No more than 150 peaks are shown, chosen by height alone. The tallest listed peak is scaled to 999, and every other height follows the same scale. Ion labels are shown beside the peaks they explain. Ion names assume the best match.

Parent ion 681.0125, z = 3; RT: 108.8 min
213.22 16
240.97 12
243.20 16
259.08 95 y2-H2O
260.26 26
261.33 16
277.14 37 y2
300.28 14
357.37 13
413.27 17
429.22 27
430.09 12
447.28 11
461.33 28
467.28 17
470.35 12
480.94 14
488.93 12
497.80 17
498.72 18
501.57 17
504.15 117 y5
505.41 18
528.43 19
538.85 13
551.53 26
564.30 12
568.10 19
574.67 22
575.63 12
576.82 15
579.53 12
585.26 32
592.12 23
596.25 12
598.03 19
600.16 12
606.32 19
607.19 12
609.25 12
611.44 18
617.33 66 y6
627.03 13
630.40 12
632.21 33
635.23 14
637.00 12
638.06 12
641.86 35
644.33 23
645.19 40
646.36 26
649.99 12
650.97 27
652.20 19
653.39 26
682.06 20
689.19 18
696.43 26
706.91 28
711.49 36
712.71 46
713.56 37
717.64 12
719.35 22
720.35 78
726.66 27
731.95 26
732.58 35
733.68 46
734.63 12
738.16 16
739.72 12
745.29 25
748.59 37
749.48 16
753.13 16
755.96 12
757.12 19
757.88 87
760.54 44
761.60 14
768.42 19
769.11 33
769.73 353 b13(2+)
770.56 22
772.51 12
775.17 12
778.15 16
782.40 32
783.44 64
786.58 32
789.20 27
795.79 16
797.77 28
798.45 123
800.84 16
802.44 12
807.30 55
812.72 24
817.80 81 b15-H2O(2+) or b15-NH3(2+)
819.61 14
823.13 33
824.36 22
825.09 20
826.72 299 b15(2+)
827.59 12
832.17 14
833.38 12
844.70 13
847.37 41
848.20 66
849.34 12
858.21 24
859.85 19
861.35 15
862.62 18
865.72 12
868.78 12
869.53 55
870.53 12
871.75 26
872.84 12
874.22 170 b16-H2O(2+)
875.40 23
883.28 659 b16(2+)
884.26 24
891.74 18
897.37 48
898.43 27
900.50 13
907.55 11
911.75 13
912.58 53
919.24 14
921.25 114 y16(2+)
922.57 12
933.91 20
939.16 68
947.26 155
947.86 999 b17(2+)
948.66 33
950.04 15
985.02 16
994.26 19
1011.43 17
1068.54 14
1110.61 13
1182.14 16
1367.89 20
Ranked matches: {"TVVEVPNVRWEDIGGLEE": "99%"}
Calculated mass: 2040.0164 Da
Precursor error: -0.3 ppm
Intensity explained: 47%
From protein: Cell division cycle protein 48 (cdc48, Q9P3A7)
Residues: 487-504
Organism: Schizosaccharomyces pombe
Observed mass: 2040.016 Da

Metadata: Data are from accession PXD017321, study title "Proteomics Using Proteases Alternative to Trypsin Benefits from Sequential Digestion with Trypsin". Source organism: Schizosaccharomyces pombe OY26. Cells lysed in RIPA with protease inhibitors, short in-gel run on 4-12% Bis-Tris gel, reduction/alkylation, in-gel digestion (AspN or GluC, 16 h), C18 StageTip desalting; nanoLC C18 110 min gradient, Orbitrap Elite, top-20 CID in ion trap. The sample: strain: oy26; material: whole cell lysate; extract: in-gel digest with GluC. Digested with Glu-C. Fragment spectra were generated by CID and measured on LTQ Orbitrap Elite. Expect fragment mass errors of up to 0.5 m/z.